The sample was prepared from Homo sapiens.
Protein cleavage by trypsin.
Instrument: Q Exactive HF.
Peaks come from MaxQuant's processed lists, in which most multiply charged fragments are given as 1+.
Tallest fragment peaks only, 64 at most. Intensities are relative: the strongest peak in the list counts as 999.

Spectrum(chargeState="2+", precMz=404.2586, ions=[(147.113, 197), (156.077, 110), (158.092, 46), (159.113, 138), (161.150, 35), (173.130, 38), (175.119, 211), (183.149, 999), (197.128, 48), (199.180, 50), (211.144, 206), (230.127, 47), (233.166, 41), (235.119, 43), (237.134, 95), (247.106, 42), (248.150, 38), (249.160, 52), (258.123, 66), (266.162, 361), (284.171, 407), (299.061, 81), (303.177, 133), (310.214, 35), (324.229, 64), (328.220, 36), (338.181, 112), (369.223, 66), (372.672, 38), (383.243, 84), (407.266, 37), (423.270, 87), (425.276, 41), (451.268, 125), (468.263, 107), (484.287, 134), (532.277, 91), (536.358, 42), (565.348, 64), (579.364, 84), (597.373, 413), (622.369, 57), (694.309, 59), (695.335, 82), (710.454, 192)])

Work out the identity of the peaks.
- 183.149: a2
- 597.373: y5
- 284.171: y2
- 266.162: y2-H2O
- 211.144: b2
- 147.113: y1
- 710.454: y6
- 484.287: y4
- 451.268: int(ITVH)
- 338.181: int(TVH)
- 237.134: int(VH)
- 579.364: y5-H2O
- 383.243: y3
- 324.229: b3
- 425.276: b4
- 407.266: b4-H2O
- 328.220: int(IIT)
- 310.214: int(IIT-H2O)

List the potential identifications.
{"PIITVHK": 0.99}

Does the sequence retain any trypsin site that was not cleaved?
No site was missed.

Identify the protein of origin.
Host cell factor 1 (HCFC1, P51610), residues 631 to 637.

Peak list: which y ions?
y1, y2, y3, y4, y5 and y6.